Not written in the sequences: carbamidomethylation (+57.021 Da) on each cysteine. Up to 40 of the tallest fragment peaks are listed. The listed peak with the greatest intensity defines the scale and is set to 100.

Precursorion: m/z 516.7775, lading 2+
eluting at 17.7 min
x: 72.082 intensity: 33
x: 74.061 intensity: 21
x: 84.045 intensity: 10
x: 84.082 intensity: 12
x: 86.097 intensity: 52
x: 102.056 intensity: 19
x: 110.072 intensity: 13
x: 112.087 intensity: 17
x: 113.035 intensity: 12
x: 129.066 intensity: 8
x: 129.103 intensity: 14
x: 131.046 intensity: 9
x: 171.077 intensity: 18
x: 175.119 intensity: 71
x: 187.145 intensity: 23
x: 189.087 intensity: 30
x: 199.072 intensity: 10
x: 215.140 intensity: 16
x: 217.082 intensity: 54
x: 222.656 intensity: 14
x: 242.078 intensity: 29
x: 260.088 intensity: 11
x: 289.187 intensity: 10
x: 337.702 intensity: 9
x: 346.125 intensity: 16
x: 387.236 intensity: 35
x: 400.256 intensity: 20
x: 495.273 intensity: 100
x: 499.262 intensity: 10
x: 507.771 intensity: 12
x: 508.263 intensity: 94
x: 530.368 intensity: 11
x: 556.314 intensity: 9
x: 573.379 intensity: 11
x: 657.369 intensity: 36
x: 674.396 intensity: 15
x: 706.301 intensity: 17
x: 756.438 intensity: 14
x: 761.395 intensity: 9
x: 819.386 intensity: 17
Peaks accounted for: 72.082: immonium V | 74.061: immonium T | 84.045: immonium E-H2O | 86.097: immonium L/I | 102.056: immonium E | 112.087: immonium R-NH3 | 131.046: b1 | 175.119: y1 | 242.078: b2-H2O | 260.088: b2 | 337.702: y5^2 | 387.236: y6^2 | 507.771: p-H2O^2 | 508.263: p-NH3^2 | 657.369: y5-NH3 | 674.396: y5 | 756.438: y6-NH3
Best match: (carb)-SEVTELRR
Assignment confidence: 0.90
Could also be: -
Mods: carbamylation on the N-terminus
Molecular formula: C41H73N15O16
Calculated monoisotopic mass: 1031.5360 Da
Precursor mass error: +4.3 ppm
Explained intensity: 52%
Bond coverage: 4 of 7
Protein: Keratin, type I cytoskeletal 16 (KRT16, P08779)
Protein positions: 331-338

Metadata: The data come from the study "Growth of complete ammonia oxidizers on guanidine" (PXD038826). In terms of species, the sample is from Candidatus Nitrospira inopinata. The digesting enzyme was trypsin. Run on Q Exactive HF, fragmented with HCD.